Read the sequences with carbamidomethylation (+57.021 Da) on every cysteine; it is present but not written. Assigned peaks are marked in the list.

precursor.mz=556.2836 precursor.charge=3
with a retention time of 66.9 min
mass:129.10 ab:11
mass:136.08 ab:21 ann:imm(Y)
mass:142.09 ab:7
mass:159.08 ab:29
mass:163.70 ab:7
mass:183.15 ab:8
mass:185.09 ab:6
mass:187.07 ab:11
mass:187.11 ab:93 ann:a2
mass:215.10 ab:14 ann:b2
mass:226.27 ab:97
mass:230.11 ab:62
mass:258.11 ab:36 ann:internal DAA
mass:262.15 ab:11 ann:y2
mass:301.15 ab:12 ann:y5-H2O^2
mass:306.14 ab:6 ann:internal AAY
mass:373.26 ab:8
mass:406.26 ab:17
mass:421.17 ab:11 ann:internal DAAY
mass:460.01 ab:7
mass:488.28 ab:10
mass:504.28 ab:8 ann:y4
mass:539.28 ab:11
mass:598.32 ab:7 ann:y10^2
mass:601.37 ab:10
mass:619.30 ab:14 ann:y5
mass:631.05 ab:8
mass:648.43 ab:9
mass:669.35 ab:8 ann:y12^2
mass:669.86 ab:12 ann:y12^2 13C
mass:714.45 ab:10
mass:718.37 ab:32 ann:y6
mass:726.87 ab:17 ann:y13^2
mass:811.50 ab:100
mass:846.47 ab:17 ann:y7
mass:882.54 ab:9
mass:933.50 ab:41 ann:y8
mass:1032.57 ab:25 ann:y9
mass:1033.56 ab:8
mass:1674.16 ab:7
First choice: DVDAAYVSKVDLESR (confidence 0.99)
Elemental formula: C71H115N19O27
Matched intensity: 46%
Bonds covered: 10 of 14
Observed mass: 1665.829 Da
Order taken from the database: D1-V2, L12-E13, S14-R15

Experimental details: Species in the dataset: Synechocystis sp. PCC 6803 and Chlamydomonas reinhardtii. The sample: extract: co-immunoprecipitation eluate, in-gel trypsin digest. Cleavage enzyme: trypsin. Peptide fragmentation: HCD.